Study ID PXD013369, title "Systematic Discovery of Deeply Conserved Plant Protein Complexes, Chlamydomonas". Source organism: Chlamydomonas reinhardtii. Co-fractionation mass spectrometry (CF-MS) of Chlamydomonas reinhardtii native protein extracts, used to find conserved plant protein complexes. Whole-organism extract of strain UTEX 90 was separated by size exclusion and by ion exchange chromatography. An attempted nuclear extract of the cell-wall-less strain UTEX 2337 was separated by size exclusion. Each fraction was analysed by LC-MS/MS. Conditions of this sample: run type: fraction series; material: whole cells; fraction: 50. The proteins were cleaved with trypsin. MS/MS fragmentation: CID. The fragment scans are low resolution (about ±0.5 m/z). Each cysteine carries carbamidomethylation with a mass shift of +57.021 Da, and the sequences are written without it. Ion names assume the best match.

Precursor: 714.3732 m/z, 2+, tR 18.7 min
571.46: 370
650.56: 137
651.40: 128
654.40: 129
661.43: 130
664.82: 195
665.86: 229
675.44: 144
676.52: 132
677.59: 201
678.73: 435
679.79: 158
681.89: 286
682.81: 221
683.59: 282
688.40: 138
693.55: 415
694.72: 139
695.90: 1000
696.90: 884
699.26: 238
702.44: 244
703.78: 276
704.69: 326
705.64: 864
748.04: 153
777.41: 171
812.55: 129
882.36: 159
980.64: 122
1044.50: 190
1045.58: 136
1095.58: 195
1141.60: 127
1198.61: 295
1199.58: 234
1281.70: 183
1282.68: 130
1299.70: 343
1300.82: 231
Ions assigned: 777.41 is y_7; 1044.50 is y_10; 1141.60 is y_11; 571.46 is y_11²⁺; 1198.61 is y_12; 1299.70 is y_13; 650.56 is y_13²⁺; 980.64 is b_10; 1095.58 is b_11; 1281.70 is b_13; 705.64 is prec-H2O²⁺; 1045.58 is y_10+i; 1199.58 is y_12+i; 1300.82 is y_13+i
Call: KTGPPAVTVEDADK (0.99)
Chemical formula: C61H102N16O23
Precursor error: +1.0 ppm
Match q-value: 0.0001
Taxon: Chlamydomonas reinhardtii
Neutral mass: 1426.732 Da
Order not shown by the fragments: P5-V7, T8-E10, A12-D13